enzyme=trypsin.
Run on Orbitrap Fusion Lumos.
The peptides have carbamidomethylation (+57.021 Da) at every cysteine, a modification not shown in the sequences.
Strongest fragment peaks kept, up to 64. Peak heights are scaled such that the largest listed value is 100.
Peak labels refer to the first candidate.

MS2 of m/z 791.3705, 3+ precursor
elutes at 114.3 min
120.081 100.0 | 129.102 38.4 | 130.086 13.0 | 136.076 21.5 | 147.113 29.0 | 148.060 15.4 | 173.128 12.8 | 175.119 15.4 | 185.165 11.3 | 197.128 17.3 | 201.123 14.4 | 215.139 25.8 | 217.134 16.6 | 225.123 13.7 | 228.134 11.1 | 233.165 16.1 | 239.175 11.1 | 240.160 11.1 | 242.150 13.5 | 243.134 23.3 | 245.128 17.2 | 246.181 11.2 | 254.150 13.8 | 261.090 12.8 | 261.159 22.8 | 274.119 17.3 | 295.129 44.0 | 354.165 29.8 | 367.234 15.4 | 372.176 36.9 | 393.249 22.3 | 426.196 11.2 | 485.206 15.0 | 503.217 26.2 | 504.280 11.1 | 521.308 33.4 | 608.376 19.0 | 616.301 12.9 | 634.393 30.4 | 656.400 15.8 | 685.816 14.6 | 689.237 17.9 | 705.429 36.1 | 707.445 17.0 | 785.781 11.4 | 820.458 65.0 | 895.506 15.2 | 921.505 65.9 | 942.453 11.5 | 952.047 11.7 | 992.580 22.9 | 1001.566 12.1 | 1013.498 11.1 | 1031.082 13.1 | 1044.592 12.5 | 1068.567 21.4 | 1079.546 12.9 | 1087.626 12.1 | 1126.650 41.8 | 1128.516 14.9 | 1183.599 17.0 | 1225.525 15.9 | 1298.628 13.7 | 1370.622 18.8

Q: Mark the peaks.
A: {"147.113": "y1", "246.181": "y2", "393.249": "y3", "197.128": "y3++", "521.308": "y4", "261.159": "y4++", "634.393": "y5", "705.429": "y6", "820.458": "y7", "921.505": "y8", "1068.567": "y9", "1183.599": "y10", "1298.628": "y11", "243.134": "b2", "372.176": "b3", "503.217": "b4", "616.301": "b5", "129.102": "y1-H2O", "130.086": "y1-NH3", "504.280": "y4-NH3", "225.123": "b2-H2O", "354.165": "b3-H2O", "485.206": "b4-H2O", "215.139": "a2", "228.134": "internal-IGG", "242.150": "internal-IQ", "261.090": "internal-EM", "120.081": "imm. F"}

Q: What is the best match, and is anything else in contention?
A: ELEMIGGTNEDDFTDAIQFVK
Estimated confidence: 0.99
Lower-ranked matches: nothing close